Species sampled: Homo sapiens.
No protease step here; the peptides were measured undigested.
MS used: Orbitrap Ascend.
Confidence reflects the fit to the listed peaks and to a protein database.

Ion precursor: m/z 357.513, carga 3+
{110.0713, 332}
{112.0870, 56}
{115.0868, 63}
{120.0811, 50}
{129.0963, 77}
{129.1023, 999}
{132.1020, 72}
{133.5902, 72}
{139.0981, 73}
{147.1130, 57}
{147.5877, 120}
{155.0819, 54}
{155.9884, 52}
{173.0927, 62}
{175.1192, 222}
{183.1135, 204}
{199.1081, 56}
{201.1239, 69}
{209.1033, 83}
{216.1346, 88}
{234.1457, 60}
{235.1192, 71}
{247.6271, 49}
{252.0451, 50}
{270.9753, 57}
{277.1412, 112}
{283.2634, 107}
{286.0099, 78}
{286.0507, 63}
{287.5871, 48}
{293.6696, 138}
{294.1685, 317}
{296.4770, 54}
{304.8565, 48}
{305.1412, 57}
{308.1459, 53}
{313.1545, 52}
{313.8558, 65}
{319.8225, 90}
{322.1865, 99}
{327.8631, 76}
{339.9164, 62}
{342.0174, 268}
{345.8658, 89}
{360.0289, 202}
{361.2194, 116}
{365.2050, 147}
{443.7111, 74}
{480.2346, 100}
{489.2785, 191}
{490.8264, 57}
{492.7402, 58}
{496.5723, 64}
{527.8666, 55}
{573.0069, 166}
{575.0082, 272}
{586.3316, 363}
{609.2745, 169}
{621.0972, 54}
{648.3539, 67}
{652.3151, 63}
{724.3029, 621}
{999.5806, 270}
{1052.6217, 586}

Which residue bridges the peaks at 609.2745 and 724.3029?
It works out to 115.0284, which fits aspartate (D) (residue mass 115.0269).

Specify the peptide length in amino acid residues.
The peptide is 9 residues long.

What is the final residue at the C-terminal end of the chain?
L/I (leucine or isoleucine).

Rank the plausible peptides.
  RHAEDDSKI [near certain, 99%]

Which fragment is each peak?
| m/z | ion |
|---|---|
| 110.07 | imm H |
| 112.09 | imm R-NH3 |
| 132.10 | y1 |
| 147.59 | b2++ |
| 247.63 | b4++ |
| 277.14 | b2-NH3 |
| 294.17 | b2 |
| 305.14 | b5++ |
| 365.21 | b3 |
| 609.27 | b5 |
| 724.30 | b6 |